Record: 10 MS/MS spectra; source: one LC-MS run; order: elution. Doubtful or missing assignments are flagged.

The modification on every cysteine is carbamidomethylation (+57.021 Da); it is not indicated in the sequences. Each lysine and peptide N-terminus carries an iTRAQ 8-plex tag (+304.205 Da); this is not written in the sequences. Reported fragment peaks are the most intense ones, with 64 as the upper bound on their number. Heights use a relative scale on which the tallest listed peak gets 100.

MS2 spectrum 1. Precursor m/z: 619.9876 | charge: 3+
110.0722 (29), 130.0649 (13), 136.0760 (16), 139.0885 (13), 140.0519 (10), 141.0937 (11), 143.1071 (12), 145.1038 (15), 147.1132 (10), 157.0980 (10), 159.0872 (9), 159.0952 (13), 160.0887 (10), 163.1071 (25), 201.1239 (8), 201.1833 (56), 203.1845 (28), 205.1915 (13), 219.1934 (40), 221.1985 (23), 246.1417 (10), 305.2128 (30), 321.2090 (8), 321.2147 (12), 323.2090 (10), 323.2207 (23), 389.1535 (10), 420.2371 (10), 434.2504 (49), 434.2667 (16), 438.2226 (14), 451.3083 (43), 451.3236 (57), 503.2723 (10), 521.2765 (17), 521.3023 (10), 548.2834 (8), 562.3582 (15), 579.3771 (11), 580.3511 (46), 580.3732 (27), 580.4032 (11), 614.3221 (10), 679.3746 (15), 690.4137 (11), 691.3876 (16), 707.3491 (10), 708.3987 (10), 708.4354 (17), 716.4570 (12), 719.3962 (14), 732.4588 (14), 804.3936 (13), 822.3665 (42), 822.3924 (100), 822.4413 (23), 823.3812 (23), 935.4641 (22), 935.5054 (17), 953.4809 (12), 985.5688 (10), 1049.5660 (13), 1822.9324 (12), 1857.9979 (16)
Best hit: ESWDLNTQEK, probability 0.99
Modified residues: only the fixed ones
Formula: C67[13C]14H128N20[15N]2O27
Precursor mass error: -17.2 ppm
Share of listed intensity explained: 33%
Cleavages seen: 8 of 9
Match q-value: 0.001
Explained peaks:
110.0722 29 ?
130.0649 13 ?
136.0760 16 ?
139.0885 13 ?
140.0519 10 ?
141.0937 11 ?
143.1071 12 ?
145.1038 15 ?
147.1132 10 ?
157.0980 10 ?
159.0872 9 immonium W
159.0952 13 ?
160.0887 10 ?
163.1071 25 ?
201.1239 8 ?
201.1833 56 ?
203.1845 28 ?
205.1915 13 ?
219.1934 40 ?
221.1985 23 ?
246.1417 10 ?
305.2128 30 ?
321.2090 8 ?
321.2147 12 ?
323.2090 10 ?
323.2207 23 ?
389.1535 10 ?
420.2371 10 ?
434.2504 49 b_1+
434.2667 16 ?
438.2226 14 ?
451.3083 43 ?
451.3236 57 y_1+
503.2723 10 b_2-H2O+
521.2765 17 b_2+
521.3023 10 ?
548.2834 8 ?
562.3582 15 y_2-H2O+
579.3771 11 ?
580.3511 46 y_2+
580.3732 27 ?
580.4032 11 ?
614.3221 10 precursor-NH3+++
679.3746 15 a_3+
690.4137 11 y_3-H2O+
691.3876 16 y_3-NH3+
707.3491 10 b_3+
708.3987 10 y_3+
708.4354 17 ?
716.4570 12 ?
719.3962 14 ?
732.4588 14 ?
804.3936 13 b_4-H2O+
822.3665 42 ?
822.3924 100 b_4+
822.4413 23 ?
823.3812 23 ?
935.4641 22 b_5+
935.5054 17 ?
953.4809 12 ?
985.5688 10 ?
1049.5660 13 ?
1822.9324 12 ?
1857.9979 16 ?

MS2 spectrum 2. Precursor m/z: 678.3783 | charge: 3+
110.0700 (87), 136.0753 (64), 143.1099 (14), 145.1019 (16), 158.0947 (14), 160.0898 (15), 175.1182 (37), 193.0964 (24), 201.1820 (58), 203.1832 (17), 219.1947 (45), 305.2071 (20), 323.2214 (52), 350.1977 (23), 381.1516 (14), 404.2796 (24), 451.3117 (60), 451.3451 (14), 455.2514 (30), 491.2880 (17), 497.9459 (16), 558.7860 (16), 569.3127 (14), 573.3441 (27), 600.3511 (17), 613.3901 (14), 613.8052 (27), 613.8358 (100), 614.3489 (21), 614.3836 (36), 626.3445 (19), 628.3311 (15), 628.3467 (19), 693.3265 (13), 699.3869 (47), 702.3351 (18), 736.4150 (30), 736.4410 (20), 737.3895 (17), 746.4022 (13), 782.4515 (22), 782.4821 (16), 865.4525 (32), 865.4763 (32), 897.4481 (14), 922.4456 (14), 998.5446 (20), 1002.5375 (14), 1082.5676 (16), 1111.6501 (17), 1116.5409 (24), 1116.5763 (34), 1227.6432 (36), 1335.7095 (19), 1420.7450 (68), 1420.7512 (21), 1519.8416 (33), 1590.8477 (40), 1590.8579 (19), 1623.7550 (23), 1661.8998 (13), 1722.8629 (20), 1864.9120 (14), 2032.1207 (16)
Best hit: WHAPLIDNPAYK, probability 0.99
Modified residues: only the fixed ones
Formula: C82[13C]14H145N23[15N]2O23
Precursor mass error: -11.0 ppm
Share of listed intensity explained: 24%
Cleavages seen: 7 of 11
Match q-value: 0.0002
Explained peaks:
110.0700 87 immonium H
136.0753 64 immonium Y
143.1099 14 ?
145.1019 16 ?
158.0947 14 ?
160.0898 15 ?
175.1182 37 ?
193.0964 24 ?
201.1820 58 ?
203.1832 17 ?
219.1947 45 ?
305.2071 20 ?
323.2214 52 ?
350.1977 23 b_3++
381.1516 14 ?
404.2796 24 ?
451.3117 60 y_1+
451.3451 14 ?
455.2514 30 ?
491.2880 17 b_1+
497.9459 16 ?
558.7860 16 ?
569.3127 14 b_7++
573.3441 27 ?
600.3511 17 a_2+
613.3901 14 ?
613.8052 27 ?
613.8358 100 ?
614.3489 21 ?
614.3836 36 y_2+
626.3445 19 b_8++
628.3311 15 ?
628.3467 19 b_2+
693.3265 13 ?
699.3869 47 b_3+
702.3351 18 ?
736.4150 30 ?
736.4410 20 ?
737.3895 17 ?
746.4022 13 ?
782.4515 22 ?
782.4821 16 y_4+
865.4525 32 ?
865.4763 32 ?
897.4481 14 ?
922.4456 14 ?
998.5446 20 ?
1002.5375 14 ?
1082.5676 16 ?
1111.6501 17 ?
1116.5409 24 ?
1116.5763 34 ?
1227.6432 36 ?
1335.7095 19 ?
1420.7450 68 ?
1420.7512 21 ?
1519.8416 33 ?
1590.8477 40 ?
1590.8579 19 ?
1623.7550 23 ?
1661.8998 13 ?
1722.8629 20 ?
1864.9120 14 ?
2032.1207 16 ?

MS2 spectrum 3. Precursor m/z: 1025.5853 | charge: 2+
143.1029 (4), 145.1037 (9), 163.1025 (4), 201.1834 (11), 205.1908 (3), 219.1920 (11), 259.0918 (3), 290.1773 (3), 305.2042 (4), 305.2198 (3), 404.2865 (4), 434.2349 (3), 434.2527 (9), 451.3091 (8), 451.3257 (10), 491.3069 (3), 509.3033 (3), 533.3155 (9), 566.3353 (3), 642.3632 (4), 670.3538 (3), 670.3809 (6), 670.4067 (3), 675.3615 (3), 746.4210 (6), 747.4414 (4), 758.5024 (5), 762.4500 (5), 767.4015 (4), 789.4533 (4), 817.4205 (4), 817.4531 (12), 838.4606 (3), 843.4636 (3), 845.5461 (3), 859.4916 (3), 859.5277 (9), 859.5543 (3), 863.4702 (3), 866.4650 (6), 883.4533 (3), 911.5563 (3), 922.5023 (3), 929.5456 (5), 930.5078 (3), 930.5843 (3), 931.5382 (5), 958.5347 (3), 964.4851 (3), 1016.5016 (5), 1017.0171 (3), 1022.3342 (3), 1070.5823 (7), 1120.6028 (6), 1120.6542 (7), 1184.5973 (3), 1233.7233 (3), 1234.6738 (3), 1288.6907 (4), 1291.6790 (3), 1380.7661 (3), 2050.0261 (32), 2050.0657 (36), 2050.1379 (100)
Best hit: EVHFLPFNPVDK, probability 0.90
Modified residues: only the fixed ones
Formula: C83[13C]14H148N22[15N]2O24
Precursor mass error: +2.5 ppm
Share of listed intensity explained: 39%
Cleavages seen: 8 of 11
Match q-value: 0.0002
Explained peaks:
143.1029 4 ?
145.1037 9 ?
163.1025 4 ?
201.1834 11 ?
205.1908 3 ?
219.1920 11 ?
259.0918 3 ?
290.1773 3 ?
305.2042 4 ?
305.2198 3 ?
404.2865 4 ?
434.2349 3 ?
434.2527 9 b_1+
451.3091 8 ?
451.3257 10 y_1+
491.3069 3 ?
509.3033 3 ?
533.3155 9 b_2+
566.3353 3 y_2+
642.3632 4 ?
670.3538 3 ?
670.3809 6 b_3+
670.4067 3 ?
675.3615 3 ?
746.4210 6 ?
747.4414 4 ?
758.5024 5 ?
762.4500 5 y_4+
767.4015 4 ?
789.4533 4 a_4+
817.4205 4 ?
817.4531 12 b_4+
838.4606 3 ?
843.4636 3 ?
845.5461 3 ?
859.4916 3 y_5-NH3+
859.5277 9 ?
859.5543 3 ?
863.4702 3 ?
866.4650 6 ?
883.4533 3 ?
911.5563 3 ?
922.5023 3 ?
929.5456 5 ?
930.5078 3 ?
930.5843 3 ?
931.5382 5 ?
958.5347 3 ?
964.4851 3 ?
1016.5016 5 ?
1017.0171 3 ?
1022.3342 3 ?
1070.5823 7 ?
1120.6028 6 y_7+
1120.6542 7 ?
1184.5973 3 ?
1233.7233 3 y_8+
1234.6738 3 ?
1288.6907 4 b_8+
1291.6790 3 ?
1380.7661 3 y_9+
2050.0261 32 ?
2050.0657 36 ?
2050.1379 100 precursor+

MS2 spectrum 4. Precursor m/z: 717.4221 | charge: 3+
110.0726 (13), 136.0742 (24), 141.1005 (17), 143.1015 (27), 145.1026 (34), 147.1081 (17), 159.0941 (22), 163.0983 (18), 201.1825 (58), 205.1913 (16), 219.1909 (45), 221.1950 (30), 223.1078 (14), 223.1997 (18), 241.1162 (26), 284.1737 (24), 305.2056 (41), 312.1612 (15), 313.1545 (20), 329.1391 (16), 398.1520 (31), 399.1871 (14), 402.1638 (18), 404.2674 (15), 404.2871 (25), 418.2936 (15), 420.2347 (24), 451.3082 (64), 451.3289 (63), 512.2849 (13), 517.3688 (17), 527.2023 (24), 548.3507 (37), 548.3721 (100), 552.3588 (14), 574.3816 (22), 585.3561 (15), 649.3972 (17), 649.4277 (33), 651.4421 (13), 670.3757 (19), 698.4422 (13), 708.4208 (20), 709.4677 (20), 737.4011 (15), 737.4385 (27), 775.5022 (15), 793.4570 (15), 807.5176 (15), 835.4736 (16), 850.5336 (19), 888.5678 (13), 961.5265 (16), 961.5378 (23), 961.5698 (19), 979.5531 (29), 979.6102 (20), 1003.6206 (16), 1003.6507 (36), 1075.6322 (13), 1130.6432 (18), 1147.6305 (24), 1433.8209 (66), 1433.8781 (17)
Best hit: VIGYIEPLPAGSPTK, probability 0.90
Modified residues: only the fixed ones
Formula: C86[13C]14H164N22[15N]2O27
Precursor mass error: -7.6 ppm
Share of listed intensity explained: 14%
Cleavages seen: 9 of 14
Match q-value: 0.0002
Explained peaks:
110.0726 13 ?
136.0742 24 immonium Y
141.1005 17 ?
143.1015 27 ?
145.1026 34 ?
147.1081 17 ?
159.0941 22 ?
163.0983 18 ?
201.1825 58 ?
205.1913 16 ?
219.1909 45 ?
221.1950 30 ?
223.1078 14 ?
223.1997 18 ?
241.1162 26 ?
284.1737 24 ?
305.2056 41 ?
312.1612 15 ?
313.1545 20 ?
329.1391 16 ?
398.1520 31 ?
399.1871 14 ?
402.1638 18 ?
404.2674 15 ?
404.2871 25 b_1+
418.2936 15 ?
420.2347 24 ?
451.3082 64 ?
451.3289 63 ?
512.2849 13 ?
517.3688 17 b_2+
527.2023 24 ?
548.3507 37 ?
548.3721 100 ?
552.3588 14 y_2+
574.3816 22 b_3+
585.3561 15 ?
649.3972 17 ?
649.4277 33 y_3+
651.4421 13 ?
670.3757 19 ?
698.4422 13 ?
708.4208 20 ?
709.4677 20 ?
737.4011 15 ?
737.4385 27 b_4+
775.5022 15 ?
793.4570 15 y_5+
807.5176 15 ?
835.4736 16 ?
850.5336 19 b_5+
888.5678 13 ?
961.5265 16 ?
961.5378 23 ?
961.5698 19 y_7+
979.5531 29 ?
979.6102 20 ?
1003.6206 16 ?
1003.6507 36 ?
1075.6322 13 precursor++
1130.6432 18 ?
1147.6305 24 ?
1433.8209 66 ?
1433.8781 17 ?

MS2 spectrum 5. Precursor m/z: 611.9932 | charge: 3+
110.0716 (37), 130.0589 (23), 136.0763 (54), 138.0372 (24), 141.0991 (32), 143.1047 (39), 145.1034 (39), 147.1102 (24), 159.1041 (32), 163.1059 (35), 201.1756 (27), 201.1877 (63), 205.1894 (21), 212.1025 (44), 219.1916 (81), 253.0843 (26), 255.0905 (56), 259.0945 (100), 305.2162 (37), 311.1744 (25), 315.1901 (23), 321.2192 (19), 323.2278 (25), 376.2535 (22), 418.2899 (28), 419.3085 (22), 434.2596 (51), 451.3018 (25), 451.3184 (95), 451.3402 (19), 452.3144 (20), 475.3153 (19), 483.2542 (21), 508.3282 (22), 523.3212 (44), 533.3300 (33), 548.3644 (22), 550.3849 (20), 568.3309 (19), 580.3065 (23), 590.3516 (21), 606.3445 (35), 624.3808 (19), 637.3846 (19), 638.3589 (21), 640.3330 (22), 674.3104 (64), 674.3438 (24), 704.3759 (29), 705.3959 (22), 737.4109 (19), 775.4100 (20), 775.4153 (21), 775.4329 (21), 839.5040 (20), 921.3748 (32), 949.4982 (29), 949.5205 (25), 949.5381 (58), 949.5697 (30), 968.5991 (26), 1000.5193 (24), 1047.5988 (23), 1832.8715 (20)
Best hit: FATIPNVIPSEEGR, probability 0.65; or other, probability 0.35
Explained peaks:
110.0716 37 ?
130.0589 23 ?
136.0763 54 ?
138.0372 24 ?
141.0991 32 ?
143.1047 39 ?
145.1034 39 ?
147.1102 24 ?
159.1041 32 ?
163.1059 35 ?
201.1756 27 ?
201.1877 63 ?
205.1894 21 ?
212.1025 44 ?
219.1916 81 ?
253.0843 26 ?
255.0905 56 ?
259.0945 100 ?
305.2162 37 ?
311.1744 25 ?
315.1901 23 ?
321.2192 19 ?
323.2278 25 ?
376.2535 22 ?
418.2899 28 ?
419.3085 22 ?
434.2596 51 ?
451.3018 25 ?
451.3184 95 ?
451.3402 19 ?
452.3144 20 ?
475.3153 19 ?
483.2542 21 ?
508.3282 22 ?
523.3212 44 b_2+
533.3300 33 ?
548.3644 22 ?
550.3849 20 ?
568.3309 19 ?
580.3065 23 ?
590.3516 21 ?
606.3445 35 b_3-H2O+
624.3808 19 ?
637.3846 19 ?
638.3589 21 ?
640.3330 22 ?
674.3104 64 y_6+
674.3438 24 ?
704.3759 29 ?
705.3959 22 ?
737.4109 19 ?
775.4100 20 ?
775.4153 21 ?
775.4329 21 ?
839.5040 20 ?
921.3748 32 ?
949.4982 29 ?
949.5205 25 ?
949.5381 58 ?
949.5697 30 ?
968.5991 26 ?
1000.5193 24 y_9+
1047.5988 23 b_7+
1832.8715 20 ?

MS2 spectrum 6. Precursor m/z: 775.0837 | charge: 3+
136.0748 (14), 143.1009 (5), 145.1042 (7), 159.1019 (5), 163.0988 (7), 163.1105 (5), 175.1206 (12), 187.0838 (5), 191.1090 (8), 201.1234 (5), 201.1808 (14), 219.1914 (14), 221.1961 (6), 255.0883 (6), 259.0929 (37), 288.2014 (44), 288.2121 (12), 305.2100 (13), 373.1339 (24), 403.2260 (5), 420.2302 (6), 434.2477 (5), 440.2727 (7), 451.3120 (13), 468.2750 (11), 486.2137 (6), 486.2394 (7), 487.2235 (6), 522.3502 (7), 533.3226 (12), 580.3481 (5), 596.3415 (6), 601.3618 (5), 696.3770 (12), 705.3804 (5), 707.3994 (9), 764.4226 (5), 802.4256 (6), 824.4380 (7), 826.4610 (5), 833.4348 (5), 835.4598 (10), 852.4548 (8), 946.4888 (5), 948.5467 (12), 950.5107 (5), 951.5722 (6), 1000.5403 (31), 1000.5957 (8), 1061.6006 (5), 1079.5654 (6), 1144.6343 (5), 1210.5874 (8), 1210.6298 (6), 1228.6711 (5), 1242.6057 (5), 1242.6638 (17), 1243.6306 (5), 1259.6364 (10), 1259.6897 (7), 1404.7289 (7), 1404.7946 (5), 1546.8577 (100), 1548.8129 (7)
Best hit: DLYQATVDIPTPGLTATSR, probability 0.90
Modified residues: only the fixed ones
Formula: C95[13C]7H167N26[15N]O34
Precursor mass error: -3.5 ppm
Share of listed intensity explained: 17%
Cleavages seen: 8 of 18
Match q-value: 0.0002
Explained peaks:
136.0748 14 immonium Y
143.1009 5 ?
145.1042 7 ?
159.1019 5 ?
163.0988 7 ?
163.1105 5 ?
175.1206 12 y_1+
187.0838 5 ?
191.1090 8 ?
201.1234 5 ?
201.1808 14 ?
219.1914 14 ?
221.1961 6 ?
255.0883 6 ?
259.0929 37 ?
288.2014 44 ?
288.2121 12 ?
305.2100 13 tag ion
373.1339 24 ?
403.2260 5 ?
420.2302 6 ?
434.2477 5 ?
440.2727 7 ?
451.3120 13 ?
468.2750 11 ?
486.2137 6 ?
486.2394 7 ?
487.2235 6 ?
522.3502 7 ?
533.3226 12 b_2+
580.3481 5 ?
596.3415 6 ?
601.3618 5 ?
696.3770 12 b_3+
705.3804 5 y_7+
707.3994 9 ?
764.4226 5 ?
802.4256 6 ?
824.4380 7 b_4+
826.4610 5 ?
833.4348 5 ?
835.4598 10 ?
852.4548 8 ?
946.4888 5 ?
948.5467 12 ?
950.5107 5 ?
951.5722 6 ?
1000.5403 31 y_10+
1000.5957 8 ?
1061.6006 5 ?
1079.5654 6 ?
1144.6343 5 ?
1210.5874 8 ?
1210.6298 6 b_8+
1228.6711 5 y_12+
1242.6057 5 ?
1242.6638 17 ?
1243.6306 5 ?
1259.6364 10 ?
1259.6897 7 ?
1404.7289 7 ?
1404.7946 5 ?
1546.8577 100 ?
1548.8129 7 ?

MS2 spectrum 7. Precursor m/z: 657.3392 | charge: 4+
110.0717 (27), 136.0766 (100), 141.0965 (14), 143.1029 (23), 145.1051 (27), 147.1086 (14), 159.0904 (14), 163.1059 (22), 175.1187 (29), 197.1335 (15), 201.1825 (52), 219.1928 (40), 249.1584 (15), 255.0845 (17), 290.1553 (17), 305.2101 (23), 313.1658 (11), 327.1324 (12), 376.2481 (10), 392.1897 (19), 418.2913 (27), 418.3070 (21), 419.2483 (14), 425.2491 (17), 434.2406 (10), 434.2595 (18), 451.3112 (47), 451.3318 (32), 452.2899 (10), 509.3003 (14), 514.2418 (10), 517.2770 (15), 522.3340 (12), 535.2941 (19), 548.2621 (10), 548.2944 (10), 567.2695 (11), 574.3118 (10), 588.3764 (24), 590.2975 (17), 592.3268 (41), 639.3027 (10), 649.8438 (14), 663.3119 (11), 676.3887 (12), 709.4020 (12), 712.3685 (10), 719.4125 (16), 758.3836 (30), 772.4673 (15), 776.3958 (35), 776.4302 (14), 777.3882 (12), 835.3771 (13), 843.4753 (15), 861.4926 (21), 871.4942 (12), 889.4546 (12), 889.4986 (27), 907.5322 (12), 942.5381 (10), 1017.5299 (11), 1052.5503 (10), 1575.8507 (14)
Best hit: ETGPSLYYIDYIATM[+15.9949]HK, probability 0.99
Modified residues: oxidation on M15
Formula: C106[13C]14H184N26[15N]2O35S
Precursor mass error: -12.7 ppm
Share of listed intensity explained: 37%
Cleavages seen: 9 of 16
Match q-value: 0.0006
Explained peaks:
110.0717 27 immonium H
136.0766 100 immonium Y
141.0965 14 ?
143.1029 23 ?
145.1051 27 ?
147.1086 14 ?
159.0904 14 ?
163.1059 22 ?
175.1187 29 ?
197.1335 15 ?
201.1825 52 ?
219.1928 40 ?
249.1584 15 ?
255.0845 17 ?
290.1553 17 ?
305.2101 23 tag ion
313.1658 11 ?
327.1324 12 ?
376.2481 10 ?
392.1897 19 ?
418.2913 27 ?
418.3070 21 ?
419.2483 14 ?
425.2491 17 ?
434.2406 10 ?
434.2595 18 b_1+
451.3112 47 y_1+
451.3318 32 ?
452.2899 10 ?
509.3003 14 ?
514.2418 10 ?
517.2770 15 ?
522.3340 12 ?
535.2941 19 b_2+
548.2621 10 ?
548.2944 10 ?
567.2695 11 ?
574.3118 10 b_3-H2O+
588.3764 24 y_2+
590.2975 17 ?
592.3268 41 b_3+
639.3027 10 ?
649.8438 14 y_8++
663.3119 11 ?
676.3887 12 ?
709.4020 12 ?
712.3685 10 ?
719.4125 16 ?
758.3836 30 b_5-H2O+
772.4673 15 ?
776.3958 35 b_5+
776.4302 14 ?
777.3882 12 ?
835.3771 13 ?
843.4753 15 ?
861.4926 21 a_6+
871.4942 12 b_6-H2O+
889.4546 12 ?
889.4986 27 b_6+
907.5322 12 ?
942.5381 10 ?
1017.5299 11 ?
1052.5503 10 b_7+
1575.8507 14 ?

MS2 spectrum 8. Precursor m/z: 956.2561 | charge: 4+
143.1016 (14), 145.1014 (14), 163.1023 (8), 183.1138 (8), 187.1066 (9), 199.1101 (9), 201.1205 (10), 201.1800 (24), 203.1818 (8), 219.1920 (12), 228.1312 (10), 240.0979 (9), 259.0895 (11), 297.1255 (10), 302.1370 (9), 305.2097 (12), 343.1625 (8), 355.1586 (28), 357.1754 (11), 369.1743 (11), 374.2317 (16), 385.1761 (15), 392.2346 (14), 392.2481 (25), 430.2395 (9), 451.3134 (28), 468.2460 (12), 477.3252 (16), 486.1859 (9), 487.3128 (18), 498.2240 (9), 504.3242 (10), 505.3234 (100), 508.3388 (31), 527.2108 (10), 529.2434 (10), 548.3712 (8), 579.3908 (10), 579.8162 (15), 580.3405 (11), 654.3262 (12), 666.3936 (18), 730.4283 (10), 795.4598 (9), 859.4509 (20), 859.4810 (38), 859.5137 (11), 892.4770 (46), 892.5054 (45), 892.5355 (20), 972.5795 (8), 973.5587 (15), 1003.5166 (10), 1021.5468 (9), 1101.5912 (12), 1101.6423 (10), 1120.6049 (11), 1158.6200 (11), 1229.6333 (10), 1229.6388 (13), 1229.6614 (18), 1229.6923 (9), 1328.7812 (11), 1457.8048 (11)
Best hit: SIPQEIEGAVEQGETVSDVSDVQVEPESAGK, probability 0.99
Modified residues: only the fixed ones
Formula: C148[13C]14H265N41[15N]2O62
Precursor mass error: +16.7 ppm
Share of listed intensity explained: 49%
Cleavages seen: 15 of 30
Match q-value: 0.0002
Explained peaks:
143.1016 14 ?
145.1014 14 ?
163.1023 8 ?
183.1138 8 ?
187.1066 9 int(VS)
199.1101 9 ?
201.1205 10 ?
201.1800 24 ?
203.1818 8 ?
219.1920 12 ?
228.1312 10 ?
240.0979 9 ?
259.0895 11 ?
297.1255 10 ?
302.1370 9 ?
305.2097 12 tag ion
343.1625 8 int(DVQ)
355.1586 28 int(PQE)
357.1754 11 int(VEQ)
369.1743 11 ?
374.2317 16 ?
385.1761 15 ?
392.2346 14 ?
392.2481 25 b_1+
430.2395 9 ?
451.3134 28 y_1+
468.2460 12 int(IPQE)
477.3252 16 a_2+
486.1859 9 ?
487.3128 18 b_2-H2O+
498.2240 9 ?
504.3242 10 ?
505.3234 100 b_2+
508.3388 31 y_2+
527.2108 10 ?
529.2434 10 ?
548.3712 8 ?
579.3908 10 ?
579.8162 15 ?
580.3405 11 ?
654.3262 12 ?
666.3936 18 ?
730.4283 10 b_4+
795.4598 9 y_5+
859.4509 20 ?
859.4810 38 b_5+
859.5137 11 ?
892.4770 46 ?
892.5054 45 y_6+
892.5355 20 ?
972.5795 8 b_6+
973.5587 15 ?
1003.5166 10 y_7-H2O+
1021.5468 9 y_7+
1101.5912 12 b_7+
1101.6423 10 ?
1120.6049 11 y_8+
1158.6200 11 b_8+
1229.6333 10 ?
1229.6388 13 ?
1229.6614 18 b_9+
1229.6923 9 ?
1328.7812 11 ?
1457.8048 11 b_11+

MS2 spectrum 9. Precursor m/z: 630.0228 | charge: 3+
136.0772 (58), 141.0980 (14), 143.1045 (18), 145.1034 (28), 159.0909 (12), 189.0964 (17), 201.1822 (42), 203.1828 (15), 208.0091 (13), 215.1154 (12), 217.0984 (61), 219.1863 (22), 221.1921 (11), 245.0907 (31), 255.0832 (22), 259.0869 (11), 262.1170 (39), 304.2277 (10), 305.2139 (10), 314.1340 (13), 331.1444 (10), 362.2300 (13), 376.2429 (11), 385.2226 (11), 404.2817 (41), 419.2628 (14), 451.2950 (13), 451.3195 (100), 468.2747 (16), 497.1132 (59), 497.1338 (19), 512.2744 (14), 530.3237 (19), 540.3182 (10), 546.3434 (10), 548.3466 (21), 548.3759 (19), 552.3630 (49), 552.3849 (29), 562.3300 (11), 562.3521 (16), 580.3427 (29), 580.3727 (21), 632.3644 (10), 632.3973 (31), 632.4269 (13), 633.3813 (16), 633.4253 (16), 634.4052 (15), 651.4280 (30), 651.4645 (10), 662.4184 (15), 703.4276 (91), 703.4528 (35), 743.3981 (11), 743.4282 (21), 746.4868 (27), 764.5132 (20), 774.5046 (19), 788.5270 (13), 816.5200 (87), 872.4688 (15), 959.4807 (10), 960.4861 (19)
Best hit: VLDALLSEYEK, probability 0.99
Modified residues: only the fixed ones
Formula: C72[13C]14H142N18[15N]2O26
Precursor mass error: -18.5 ppm
Share of listed intensity explained: 31%
Cleavages seen: 8 of 10
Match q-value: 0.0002
Explained peaks:
136.0772 58 immonium Y
141.0980 14 ?
143.1045 18 ?
145.1034 28 ?
159.0909 12 ?
189.0964 17 ?
201.1822 42 ?
203.1828 15 ?
208.0091 13 ?
215.1154 12 ?
217.0984 61 ?
219.1863 22 ?
221.1921 11 ?
245.0907 31 ?
255.0832 22 ?
259.0869 11 ?
262.1170 39 ?
304.2277 10 ?
305.2139 10 tag ion
314.1340 13 ?
331.1444 10 ?
362.2300 13 ?
376.2429 11 ?
385.2226 11 ?
404.2817 41 b_1+
419.2628 14 ?
451.2950 13 ?
451.3195 100 y_1+
468.2747 16 ?
497.1132 59 ?
497.1338 19 ?
512.2744 14 ?
530.3237 19 ?
540.3182 10 ?
546.3434 10 ?
548.3466 21 ?
548.3759 19 ?
552.3630 49 ?
552.3849 29 ?
562.3300 11 ?
562.3521 16 y_2-H2O+
580.3427 29 ?
580.3727 21 ?
632.3644 10 ?
632.3973 31 b_3+
632.4269 13 ?
633.3813 16 ?
633.4253 16 ?
634.4052 15 ?
651.4280 30 ?
651.4645 10 ?
662.4184 15 ?
703.4276 91 b_4+
703.4528 35 ?
743.3981 11 ?
743.4282 21 y_3+
746.4868 27 ?
764.5132 20 ?
774.5046 19 ?
788.5270 13 ?
816.5200 87 b_5+
872.4688 15 y_4+
959.4807 10 y_5+
960.4861 19 ?

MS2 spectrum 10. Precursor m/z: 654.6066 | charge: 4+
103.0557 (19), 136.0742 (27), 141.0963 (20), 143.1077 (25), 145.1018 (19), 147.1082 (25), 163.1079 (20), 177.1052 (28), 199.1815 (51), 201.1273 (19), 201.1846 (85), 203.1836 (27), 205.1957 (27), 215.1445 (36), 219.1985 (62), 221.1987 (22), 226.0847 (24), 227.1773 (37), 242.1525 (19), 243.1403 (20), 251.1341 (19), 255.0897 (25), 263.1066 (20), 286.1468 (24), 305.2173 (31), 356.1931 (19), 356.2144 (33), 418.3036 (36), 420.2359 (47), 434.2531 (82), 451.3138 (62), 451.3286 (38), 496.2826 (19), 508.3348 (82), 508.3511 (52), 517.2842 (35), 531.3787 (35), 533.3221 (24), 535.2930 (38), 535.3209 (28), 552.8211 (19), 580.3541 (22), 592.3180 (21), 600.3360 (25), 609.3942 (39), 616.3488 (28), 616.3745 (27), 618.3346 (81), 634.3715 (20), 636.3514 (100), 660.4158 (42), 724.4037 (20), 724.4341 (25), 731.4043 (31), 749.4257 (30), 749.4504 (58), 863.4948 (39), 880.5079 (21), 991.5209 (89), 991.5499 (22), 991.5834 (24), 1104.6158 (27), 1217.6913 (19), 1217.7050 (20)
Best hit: ETTLNQLLIELDGFDTGK, probability 0.99
Modified residues: only the fixed ones
Formula: C102[13C]14H191N27[15N]2O38
Precursor mass error: -13.1 ppm
Share of listed intensity explained: 33%
Cleavages seen: 12 of 17
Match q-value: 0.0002
Explained peaks:
103.0557 19 ?
136.0742 27 ?
141.0963 20 ?
143.1077 25 ?
145.1018 19 ?
147.1082 25 ?
163.1079 20 ?
177.1052 28 ?
199.1815 51 ?
201.1273 19 ?
201.1846 85 ?
203.1836 27 ?
205.1957 27 ?
215.1445 36 ?
219.1985 62 ?
221.1987 22 ?
226.0847 24 ?
227.1773 37 ?
242.1525 19 ?
243.1403 20 ?
251.1341 19 ?
255.0897 25 ?
263.1066 20 ?
286.1468 24 ?
305.2173 31 ?
356.1931 19 int(LNQ)
356.2144 33 int(LIE)
418.3036 36 ?
420.2359 47 ?
434.2531 82 b_1+
451.3138 62 y_1+
451.3286 38 ?
496.2826 19 ?
508.3348 82 y_2+
508.3511 52 ?
517.2842 35 b_2-H2O+
531.3787 35 ?
533.3221 24 ?
535.2930 38 b_2+
535.3209 28 ?
552.8211 19 ?
580.3541 22 ?
592.3180 21 ?
600.3360 25 ?
609.3942 39 y_3+
616.3488 28 ?
616.3745 27 ?
618.3346 81 b_3-H2O+
634.3715 20 ?
636.3514 100 b_3+
660.4158 42 ?
724.4037 20 y_4+
724.4341 25 ?
731.4043 31 ?
749.4257 30 b_4+
749.4504 58 ?
863.4948 39 b_5+
880.5079 21 ?
991.5209 89 ?
991.5499 22 b_6+
991.5834 24 ?
1104.6158 27 b_7+
1217.6913 19 ?
1217.7050 20 b_8+

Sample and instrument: Species of origin: Arachis hypogaea. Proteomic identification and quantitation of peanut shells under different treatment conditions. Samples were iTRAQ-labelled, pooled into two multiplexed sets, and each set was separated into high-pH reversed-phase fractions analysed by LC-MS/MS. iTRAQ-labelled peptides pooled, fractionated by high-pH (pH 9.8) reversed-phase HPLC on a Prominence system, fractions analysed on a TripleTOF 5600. The sample: run type: fraction series; material: shell; extract: high-pH reversed-phase peptide fraction; itraq channels: mixed treatment conditions. The proteins underwent trypsin digestion. MS used: TripleTOF 5600.